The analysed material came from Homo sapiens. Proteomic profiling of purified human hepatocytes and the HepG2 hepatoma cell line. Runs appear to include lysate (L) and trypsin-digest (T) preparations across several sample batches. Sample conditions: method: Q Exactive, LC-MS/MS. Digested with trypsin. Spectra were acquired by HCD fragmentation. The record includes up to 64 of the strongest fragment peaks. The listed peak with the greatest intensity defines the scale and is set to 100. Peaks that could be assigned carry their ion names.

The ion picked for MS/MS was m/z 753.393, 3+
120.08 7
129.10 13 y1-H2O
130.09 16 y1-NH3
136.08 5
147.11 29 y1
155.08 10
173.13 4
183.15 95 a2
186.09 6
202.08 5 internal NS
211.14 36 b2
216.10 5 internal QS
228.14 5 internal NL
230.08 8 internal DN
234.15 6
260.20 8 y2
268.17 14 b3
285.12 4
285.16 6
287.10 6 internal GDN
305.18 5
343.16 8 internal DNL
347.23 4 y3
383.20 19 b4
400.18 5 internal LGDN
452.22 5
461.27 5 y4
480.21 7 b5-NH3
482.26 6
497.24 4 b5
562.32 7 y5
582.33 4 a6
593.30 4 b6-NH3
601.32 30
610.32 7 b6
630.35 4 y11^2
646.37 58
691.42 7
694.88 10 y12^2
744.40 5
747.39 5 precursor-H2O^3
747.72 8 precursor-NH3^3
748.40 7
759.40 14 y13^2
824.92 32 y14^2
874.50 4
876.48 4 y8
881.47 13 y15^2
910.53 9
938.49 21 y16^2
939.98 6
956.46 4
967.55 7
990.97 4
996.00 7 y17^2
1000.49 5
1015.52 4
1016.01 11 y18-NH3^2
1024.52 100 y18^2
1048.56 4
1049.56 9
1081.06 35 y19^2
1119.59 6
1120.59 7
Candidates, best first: {"PLGDNLMEENIRQSVTNSIK": "near certain, 99%"}
PTMs: none | Chemical formula: C94H160N28O34S | Share of listed intensity explained: 71% | Bond coverage: 15 of 19 | Source protein: Atlastin-2 (ATL2, Q8NHH9) | Position in protein: 548-567 | Protein's organism: Homo sapiens